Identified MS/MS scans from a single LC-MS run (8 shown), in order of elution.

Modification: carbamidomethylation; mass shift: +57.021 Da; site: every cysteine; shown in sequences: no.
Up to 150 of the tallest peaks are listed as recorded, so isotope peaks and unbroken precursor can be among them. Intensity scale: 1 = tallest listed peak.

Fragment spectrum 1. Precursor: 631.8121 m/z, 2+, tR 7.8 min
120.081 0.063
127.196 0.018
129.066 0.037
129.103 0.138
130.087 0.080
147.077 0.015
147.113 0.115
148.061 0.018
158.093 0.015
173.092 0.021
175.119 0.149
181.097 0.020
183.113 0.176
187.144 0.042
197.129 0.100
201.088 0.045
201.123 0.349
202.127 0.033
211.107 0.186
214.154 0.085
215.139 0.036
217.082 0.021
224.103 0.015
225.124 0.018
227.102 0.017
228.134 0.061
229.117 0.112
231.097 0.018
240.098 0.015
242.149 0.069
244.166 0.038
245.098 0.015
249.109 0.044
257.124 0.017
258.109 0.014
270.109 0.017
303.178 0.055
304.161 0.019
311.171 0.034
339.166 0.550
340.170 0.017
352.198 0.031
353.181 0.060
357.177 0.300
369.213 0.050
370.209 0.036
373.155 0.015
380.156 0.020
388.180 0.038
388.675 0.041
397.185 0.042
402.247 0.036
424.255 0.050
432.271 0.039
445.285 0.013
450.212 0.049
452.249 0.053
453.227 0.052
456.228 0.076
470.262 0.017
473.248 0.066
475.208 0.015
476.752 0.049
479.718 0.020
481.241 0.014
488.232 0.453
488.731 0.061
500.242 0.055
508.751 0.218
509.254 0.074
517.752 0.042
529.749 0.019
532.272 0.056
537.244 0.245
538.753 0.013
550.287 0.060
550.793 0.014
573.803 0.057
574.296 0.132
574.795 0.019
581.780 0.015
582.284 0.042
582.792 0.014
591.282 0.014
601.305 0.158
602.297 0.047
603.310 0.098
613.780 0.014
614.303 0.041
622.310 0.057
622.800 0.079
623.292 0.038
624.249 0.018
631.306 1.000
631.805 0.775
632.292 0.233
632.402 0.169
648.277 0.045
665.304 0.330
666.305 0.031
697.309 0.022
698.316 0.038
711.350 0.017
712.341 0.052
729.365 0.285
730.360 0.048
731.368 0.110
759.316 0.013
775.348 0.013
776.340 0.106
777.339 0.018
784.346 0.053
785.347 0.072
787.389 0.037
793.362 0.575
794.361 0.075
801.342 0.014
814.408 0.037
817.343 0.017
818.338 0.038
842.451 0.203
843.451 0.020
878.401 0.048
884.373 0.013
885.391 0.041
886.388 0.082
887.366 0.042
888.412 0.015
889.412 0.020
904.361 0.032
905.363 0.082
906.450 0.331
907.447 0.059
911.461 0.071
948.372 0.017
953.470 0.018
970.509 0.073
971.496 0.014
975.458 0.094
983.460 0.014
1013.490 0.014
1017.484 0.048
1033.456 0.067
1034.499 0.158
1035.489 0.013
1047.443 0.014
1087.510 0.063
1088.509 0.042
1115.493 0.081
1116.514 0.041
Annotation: y1 +R 175.119, y2 +Q 303.178, y3 +M[Oxidation] 450.212, y4 +S 537.244, y5 +Q 665.304, y6 +Q 793.362, y6^2 397.185, y7 +I 906.450, y8 +Q 1034.499, y8^2 517.752, b2 +EV 229.117, b3 +Q 357.177, b4 +I 470.262, y1-17 158.093, y4-64 473.248, y5-64 601.305, y5-17 648.277, y6-64 729.365, y6-18 775.348, y6-17 776.340, y6-18^2 388.180, y6-17^2 388.675, y7-64 842.451, y7-17 889.412, y8-64 970.509, y8-17 1017.484, y8-18^2 508.751, b2-18 211.107, b3-18 339.166, b4-18 452.249, a2 201.123, parent-18^2 622.800, parent-17^2 623.292, int. QI-28 214.154, int. VQ 228.134, int. QI 242.149, int. QQ 257.124, int. QIQ 370.209, a2 isotope 202.127, b3-18 isotope 340.170, y8-18^2 isotope 509.254, y5 isotope 666.305, y6-17 isotope 777.339, y6 isotope 794.361, y7-64 isotope 843.451, y7 isotope 907.447
Potential peptides:
#1 EVQIQQSM[Oxidation]QR (99%)
Modifications: oxidation on M8 | Neutral mass: 1261.610 Da | Order taken from the database: E1-V2

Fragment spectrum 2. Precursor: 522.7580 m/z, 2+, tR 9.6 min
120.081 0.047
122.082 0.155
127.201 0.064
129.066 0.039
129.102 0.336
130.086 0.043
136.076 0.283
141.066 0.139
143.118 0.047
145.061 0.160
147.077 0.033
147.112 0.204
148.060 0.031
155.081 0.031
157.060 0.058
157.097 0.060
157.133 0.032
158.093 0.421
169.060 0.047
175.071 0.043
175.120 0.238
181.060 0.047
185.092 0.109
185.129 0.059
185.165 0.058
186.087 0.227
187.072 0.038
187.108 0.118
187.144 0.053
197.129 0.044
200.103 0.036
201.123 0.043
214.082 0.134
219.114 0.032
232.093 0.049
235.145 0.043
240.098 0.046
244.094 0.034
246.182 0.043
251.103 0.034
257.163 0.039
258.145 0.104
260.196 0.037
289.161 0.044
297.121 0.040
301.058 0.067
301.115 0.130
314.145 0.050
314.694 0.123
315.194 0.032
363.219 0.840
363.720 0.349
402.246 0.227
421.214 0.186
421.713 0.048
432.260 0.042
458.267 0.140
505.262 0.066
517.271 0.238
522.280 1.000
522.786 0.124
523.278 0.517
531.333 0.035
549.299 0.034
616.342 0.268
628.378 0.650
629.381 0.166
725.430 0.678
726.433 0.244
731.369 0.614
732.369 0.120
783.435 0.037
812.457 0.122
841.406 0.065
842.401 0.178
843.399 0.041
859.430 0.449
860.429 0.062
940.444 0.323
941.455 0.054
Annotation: y1 +R 175.120, y2 +N 289.161, y3 +L 402.246, y4 +D 517.271, y5 +V 616.342, y6 +D 731.369, y7 +Q 859.430, b2 +NA 186.087, b3 +Q 314.145, y7-18 841.406, y7-17 842.401, y7-18^2 421.214, b2-17 169.060, b3-17 297.121, a2 158.093, y7-18^2 isotope 421.713, y6 isotope 732.369, y7-17 isotope 843.399, y7 isotope 860.429
Potential peptides:
#1 NAQDVDLNR (99%)
Modifications: none | Neutral mass: 1043.501 Da | Order taken from the database: N1-A2

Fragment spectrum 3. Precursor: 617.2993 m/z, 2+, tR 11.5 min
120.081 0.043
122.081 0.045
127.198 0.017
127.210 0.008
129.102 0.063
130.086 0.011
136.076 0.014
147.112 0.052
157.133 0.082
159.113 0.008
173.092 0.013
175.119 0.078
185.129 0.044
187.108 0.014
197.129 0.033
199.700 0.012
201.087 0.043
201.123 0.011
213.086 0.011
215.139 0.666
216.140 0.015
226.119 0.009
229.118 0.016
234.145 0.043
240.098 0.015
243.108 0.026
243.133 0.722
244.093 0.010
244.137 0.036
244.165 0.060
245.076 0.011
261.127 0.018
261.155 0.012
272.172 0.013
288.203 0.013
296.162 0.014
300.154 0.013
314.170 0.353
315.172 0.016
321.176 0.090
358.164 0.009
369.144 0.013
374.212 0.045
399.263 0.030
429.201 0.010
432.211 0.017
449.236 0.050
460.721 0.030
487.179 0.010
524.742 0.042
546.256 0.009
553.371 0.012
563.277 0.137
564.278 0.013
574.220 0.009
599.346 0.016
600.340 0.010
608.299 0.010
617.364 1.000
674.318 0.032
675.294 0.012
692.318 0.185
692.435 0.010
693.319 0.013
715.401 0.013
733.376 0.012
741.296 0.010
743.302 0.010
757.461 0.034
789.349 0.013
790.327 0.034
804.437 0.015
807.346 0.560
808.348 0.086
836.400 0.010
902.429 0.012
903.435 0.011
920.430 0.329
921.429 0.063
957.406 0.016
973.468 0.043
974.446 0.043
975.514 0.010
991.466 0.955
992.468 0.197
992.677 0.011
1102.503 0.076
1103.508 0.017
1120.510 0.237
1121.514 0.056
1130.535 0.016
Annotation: y1 +K 147.112, y2 +S 234.145, y3 +S 321.176, y4 +Q 449.236, y5 +N 563.277, y6 +E 692.318, y7 +D 807.346, y8 +L 920.430, y8^2 460.721, y9 +A 991.466, y10 +E 1120.510, b2 +IE 243.133, b3 +A 314.170, y1-18 129.102, y1-17 130.086, y4-17 432.211, y5-17 546.256, y6-17 675.294, y9-17 974.446, y10-18 1102.503, b3-18 296.162, a2 215.139, parent-18^2 608.299, int. AL-28 157.133, int. EA-28 173.092, int. AL 185.129, int. EA 201.087, int. LD-28 201.123, int. LD 229.118, int. NQ 243.108, int. EN 244.093, int. DE 245.076, int. ALD 300.154, int. DENQ 487.179, a2 isotope 216.140, b2 isotope 244.137, b3 isotope 315.172, y5 isotope 564.278, y6 isotope 693.319, y7 isotope 808.348, y8 isotope 921.429, y9 isotope 992.468, y10-18 isotope 1103.508, y10 isotope 1121.514
Potential peptides:
#1 IEALDENQSSK (99%)
Modifications: none | Neutral mass: 1232.584 Da | Order taken from the database: none

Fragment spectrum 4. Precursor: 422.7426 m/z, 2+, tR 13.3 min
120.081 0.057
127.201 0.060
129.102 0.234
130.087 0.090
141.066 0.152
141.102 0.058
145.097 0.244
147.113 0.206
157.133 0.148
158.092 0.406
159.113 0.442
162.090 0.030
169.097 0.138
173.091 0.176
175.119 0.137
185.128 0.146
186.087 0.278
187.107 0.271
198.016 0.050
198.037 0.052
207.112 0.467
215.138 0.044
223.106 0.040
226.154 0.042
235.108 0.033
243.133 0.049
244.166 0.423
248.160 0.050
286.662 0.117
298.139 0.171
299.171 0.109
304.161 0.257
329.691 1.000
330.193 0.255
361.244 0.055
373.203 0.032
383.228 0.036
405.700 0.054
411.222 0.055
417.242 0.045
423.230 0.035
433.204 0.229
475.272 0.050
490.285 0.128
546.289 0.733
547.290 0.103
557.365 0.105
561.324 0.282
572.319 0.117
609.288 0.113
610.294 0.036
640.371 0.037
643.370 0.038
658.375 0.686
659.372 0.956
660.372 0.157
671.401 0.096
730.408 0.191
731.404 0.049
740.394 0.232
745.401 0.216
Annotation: y1 +K 147.113, y2 +T 248.160, y3 +L 361.244, y4 +E 490.285, y5 +A 561.324, y6 +P 658.375, y6^2 329.691, y7 +S 745.401, y7^2 373.203, b2 +VS 187.107, y1-18 129.102, y1-17 130.087, y6-18 640.371, b2-18 169.097, a2 159.113, int. PAE 298.139, int. PAEL 411.222, y6^2 isotope 330.193
Potential peptides:
#1 VSPAELTK (99%)
Modifications: none | Neutral mass: 843.471 Da | Order taken from the database: none

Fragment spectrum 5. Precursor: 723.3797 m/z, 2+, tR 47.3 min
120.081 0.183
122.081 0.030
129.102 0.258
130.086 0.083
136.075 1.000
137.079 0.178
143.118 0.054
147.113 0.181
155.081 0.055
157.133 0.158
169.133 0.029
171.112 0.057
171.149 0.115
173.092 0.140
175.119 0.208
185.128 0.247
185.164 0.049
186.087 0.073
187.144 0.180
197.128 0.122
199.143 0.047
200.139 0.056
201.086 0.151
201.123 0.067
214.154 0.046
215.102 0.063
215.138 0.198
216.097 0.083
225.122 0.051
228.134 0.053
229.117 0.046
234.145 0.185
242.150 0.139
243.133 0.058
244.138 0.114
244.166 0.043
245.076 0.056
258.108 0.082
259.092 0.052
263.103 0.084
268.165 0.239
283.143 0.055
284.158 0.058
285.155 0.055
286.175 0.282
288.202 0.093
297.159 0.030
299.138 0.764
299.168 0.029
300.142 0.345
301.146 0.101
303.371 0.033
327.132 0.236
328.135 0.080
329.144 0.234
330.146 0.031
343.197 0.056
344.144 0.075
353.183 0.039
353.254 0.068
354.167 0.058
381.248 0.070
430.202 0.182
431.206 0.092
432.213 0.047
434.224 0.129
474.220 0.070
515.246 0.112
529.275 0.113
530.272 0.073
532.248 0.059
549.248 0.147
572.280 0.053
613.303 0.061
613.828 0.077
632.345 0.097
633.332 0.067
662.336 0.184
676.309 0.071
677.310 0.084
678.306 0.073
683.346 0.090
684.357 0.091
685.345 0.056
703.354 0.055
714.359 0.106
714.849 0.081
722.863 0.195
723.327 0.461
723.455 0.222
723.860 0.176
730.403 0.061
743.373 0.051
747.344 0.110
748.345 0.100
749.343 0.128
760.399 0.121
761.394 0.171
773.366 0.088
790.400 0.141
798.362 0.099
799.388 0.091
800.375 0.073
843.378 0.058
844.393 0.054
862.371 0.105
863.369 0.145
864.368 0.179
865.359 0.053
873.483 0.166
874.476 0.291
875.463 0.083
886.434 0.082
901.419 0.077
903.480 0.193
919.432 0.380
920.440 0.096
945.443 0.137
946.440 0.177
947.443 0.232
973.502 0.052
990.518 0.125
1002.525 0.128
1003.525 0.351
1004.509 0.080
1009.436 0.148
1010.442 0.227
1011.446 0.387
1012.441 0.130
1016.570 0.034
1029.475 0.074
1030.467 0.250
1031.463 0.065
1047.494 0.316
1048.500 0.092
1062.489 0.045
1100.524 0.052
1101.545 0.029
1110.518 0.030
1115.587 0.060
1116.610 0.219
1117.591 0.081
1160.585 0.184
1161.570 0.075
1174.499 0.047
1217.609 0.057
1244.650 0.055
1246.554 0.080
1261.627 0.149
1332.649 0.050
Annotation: y1 +K 147.113, y2 +S 234.145, y4 +AE 434.224, y5 +D 549.248, y6 +L 662.336, y7 +Q 790.400, y8 +E 919.432, y9 +Q 1047.494, y10 +L 1160.585, y11 +T 1261.627, y12 +A 1332.649, b2 +LA 185.128, b3 +T 286.175, y1-18 129.102, y1-17 130.086, y7-17 773.366, y8-18 901.419, y9-18 1029.475, y9-17 1030.467, y9-18^2 515.246, y10-17^2 572.280, b3-18 268.165, b4-18 381.248, a2 157.133, int. TLQ 343.197, y8 isotope 920.440, y9-17 isotope 1031.463, y9 isotope 1048.500
Potential peptides:
#1 LATLQEQLDAESK (99%)
Modifications: none | Neutral mass: 1444.745 Da | Order taken from the database: A10-E11

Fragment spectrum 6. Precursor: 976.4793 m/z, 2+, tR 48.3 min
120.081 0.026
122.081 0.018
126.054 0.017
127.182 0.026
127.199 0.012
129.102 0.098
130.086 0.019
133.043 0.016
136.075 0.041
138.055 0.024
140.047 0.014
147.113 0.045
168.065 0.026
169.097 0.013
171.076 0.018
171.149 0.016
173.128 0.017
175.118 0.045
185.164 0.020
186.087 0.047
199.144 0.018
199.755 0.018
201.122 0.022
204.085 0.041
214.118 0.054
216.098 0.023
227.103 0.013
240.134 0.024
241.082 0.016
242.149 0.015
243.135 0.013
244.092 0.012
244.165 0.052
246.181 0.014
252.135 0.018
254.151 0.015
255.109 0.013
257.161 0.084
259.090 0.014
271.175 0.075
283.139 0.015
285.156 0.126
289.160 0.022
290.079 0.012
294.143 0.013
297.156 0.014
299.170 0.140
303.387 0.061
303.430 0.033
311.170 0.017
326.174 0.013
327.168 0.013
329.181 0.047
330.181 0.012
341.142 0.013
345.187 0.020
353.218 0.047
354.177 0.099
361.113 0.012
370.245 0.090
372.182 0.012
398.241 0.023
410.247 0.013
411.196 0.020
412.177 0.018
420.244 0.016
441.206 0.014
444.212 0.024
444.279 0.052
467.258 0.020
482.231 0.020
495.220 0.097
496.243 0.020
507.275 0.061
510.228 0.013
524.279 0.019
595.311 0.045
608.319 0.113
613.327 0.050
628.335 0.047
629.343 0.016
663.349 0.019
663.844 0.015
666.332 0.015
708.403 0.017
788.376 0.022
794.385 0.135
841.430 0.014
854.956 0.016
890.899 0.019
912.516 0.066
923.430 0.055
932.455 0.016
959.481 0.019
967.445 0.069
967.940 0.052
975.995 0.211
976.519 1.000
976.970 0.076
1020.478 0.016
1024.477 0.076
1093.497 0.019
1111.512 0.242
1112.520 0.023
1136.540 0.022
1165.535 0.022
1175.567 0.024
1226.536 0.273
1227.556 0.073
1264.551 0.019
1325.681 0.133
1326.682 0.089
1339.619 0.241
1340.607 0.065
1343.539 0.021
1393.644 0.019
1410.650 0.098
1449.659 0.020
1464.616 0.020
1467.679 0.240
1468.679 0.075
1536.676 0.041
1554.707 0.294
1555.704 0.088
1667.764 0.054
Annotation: y1 +K 147.113, y2 +V 246.181, y4 +SS 420.244, y5 +S 507.275, y6 +T 608.319, y8 +GE 794.385, y9 +E 923.430, y10 +T 1024.477, y11 +S 1111.512, y12 +D 1226.536, y13 +L 1339.619, y14 +A 1410.650, y15 +G 1467.679, y16 +S 1554.707, b3 +VGG 214.118, b4 +A 285.156, b5 +L 398.241, b8 +SGA 613.327, b10 +LD 841.430, y1-17 130.086, y11-18 1093.497, y15-18 1449.659, b6-18 467.258, b7-18 524.279, b8-18 595.311, b9-18 708.403, a2 129.102, a4 257.161, a5 370.245, int. LS-28 173.128, int. GGA 186.087, int. LS 201.122, int. SGA 216.098, int. GAL 242.149, int. GGAL 299.170, int. GALS 329.181, y11 isotope 1112.520, y15 isotope 1468.679, y16 isotope 1555.704
Potential peptides:
#1 VGGALSGALDSTEGETSSSVK (99%)
Modifications: none | Neutral mass: 1950.944 Da | Order taken from the database: V1-G3, G14-E15

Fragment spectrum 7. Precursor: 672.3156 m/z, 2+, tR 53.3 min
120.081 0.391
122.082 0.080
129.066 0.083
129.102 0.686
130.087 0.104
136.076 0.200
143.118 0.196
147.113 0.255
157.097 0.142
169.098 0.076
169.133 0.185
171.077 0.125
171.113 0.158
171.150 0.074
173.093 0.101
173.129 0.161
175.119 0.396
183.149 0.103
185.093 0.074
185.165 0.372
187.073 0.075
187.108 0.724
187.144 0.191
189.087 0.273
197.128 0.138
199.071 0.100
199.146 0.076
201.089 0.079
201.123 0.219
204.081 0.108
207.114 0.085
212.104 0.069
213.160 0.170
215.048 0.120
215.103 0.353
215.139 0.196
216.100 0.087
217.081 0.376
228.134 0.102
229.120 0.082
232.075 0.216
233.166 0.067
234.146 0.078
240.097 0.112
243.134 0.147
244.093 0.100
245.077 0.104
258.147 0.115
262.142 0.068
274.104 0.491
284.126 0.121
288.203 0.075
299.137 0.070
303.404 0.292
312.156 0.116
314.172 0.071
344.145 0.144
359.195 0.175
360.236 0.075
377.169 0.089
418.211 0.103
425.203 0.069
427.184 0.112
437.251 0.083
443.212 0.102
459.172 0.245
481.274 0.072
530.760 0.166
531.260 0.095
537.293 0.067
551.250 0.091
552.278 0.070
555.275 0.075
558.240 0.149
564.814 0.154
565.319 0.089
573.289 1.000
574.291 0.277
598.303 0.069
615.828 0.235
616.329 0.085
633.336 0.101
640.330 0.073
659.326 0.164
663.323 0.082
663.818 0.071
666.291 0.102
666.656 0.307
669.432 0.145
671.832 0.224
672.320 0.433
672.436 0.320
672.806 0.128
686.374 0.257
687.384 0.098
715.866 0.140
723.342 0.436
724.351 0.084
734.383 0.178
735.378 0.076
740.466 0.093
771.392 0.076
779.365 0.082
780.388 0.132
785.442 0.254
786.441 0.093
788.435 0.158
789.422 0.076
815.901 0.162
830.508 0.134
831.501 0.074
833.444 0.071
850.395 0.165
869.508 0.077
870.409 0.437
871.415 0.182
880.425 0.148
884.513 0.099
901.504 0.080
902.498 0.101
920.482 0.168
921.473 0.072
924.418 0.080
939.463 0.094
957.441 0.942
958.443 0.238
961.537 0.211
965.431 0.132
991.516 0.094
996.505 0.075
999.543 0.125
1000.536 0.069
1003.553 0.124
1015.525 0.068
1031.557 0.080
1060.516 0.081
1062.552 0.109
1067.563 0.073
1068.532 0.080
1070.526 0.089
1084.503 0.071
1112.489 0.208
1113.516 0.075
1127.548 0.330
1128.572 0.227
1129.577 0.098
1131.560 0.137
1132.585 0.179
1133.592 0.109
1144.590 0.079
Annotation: y1 +R 175.119, y3 +VY 437.251, y4 +D 552.278, y6 +GN 723.342, y7 +F 870.409, y8 +S 957.441, y9 +L 1070.526, y10 +G 1127.548, b2 +SE 217.081, b3 +G 274.104, y10-18^2 555.275, b2-18 199.071, a2 189.087, parent^2 672.320, int. GLS 258.147, Imm-F 120.081, Imm-Y 136.076, y6 isotope 724.351, y7 isotope 871.415, y8 isotope 958.443
Potential peptides:
#1 SEGLSFGNDVYR (99%)
Modifications: none | Neutral mass: 1342.617 Da | Order taken from the database: S1-E2, G7-N8, V10-Y11

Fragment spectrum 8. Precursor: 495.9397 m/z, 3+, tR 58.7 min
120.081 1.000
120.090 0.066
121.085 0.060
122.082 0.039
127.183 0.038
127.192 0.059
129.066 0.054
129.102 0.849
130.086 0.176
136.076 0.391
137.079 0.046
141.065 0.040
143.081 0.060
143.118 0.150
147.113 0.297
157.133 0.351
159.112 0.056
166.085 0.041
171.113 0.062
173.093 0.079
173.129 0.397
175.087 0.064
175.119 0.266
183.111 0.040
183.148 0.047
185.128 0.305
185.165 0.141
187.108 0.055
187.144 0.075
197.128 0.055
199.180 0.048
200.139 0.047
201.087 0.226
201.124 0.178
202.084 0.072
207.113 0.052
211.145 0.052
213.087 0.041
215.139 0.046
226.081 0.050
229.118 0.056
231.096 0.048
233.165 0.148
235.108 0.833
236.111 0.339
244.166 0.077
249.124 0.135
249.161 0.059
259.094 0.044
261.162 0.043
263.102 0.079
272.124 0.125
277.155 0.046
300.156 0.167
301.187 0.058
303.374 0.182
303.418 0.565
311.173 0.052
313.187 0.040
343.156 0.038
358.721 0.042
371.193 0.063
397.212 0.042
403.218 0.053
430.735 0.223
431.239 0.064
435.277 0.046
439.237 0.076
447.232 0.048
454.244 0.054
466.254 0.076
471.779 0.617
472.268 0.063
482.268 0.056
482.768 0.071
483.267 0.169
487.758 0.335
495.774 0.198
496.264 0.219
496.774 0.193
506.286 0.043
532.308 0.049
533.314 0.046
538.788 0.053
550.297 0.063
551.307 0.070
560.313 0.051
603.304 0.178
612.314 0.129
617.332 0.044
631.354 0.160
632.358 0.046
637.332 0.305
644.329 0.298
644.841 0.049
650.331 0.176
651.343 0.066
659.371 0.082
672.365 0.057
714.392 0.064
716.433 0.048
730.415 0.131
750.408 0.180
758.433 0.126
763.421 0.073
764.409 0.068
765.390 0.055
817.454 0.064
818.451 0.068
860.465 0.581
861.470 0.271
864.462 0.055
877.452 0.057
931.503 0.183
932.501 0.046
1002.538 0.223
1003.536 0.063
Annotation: y1 +K 147.113, y5 650.331, y7 +PL 860.465, y7^2 430.735, y8 +A 931.503, y8^2 466.254, y9 +A 1002.538, y10^2 +V 551.307, y12^2 +AE 651.343, b2 +IA 185.128, y1-18 129.102, y1-17 130.086, a2 157.133, y7^2 isotope 431.239, y7 isotope 861.470, y8 isotope 932.501, y9 isotope 1003.536
Potential peptides:
#1 IAAEVAAPLSQCKK (99%)
Modifications: only the fixed ones | Neutral mass: 1484.797 Da | Order taken from the database: I1-A2, A3-E4, P8-L9, S10-K13

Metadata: Cleaved with trypsin. The fragments were produced by HCD.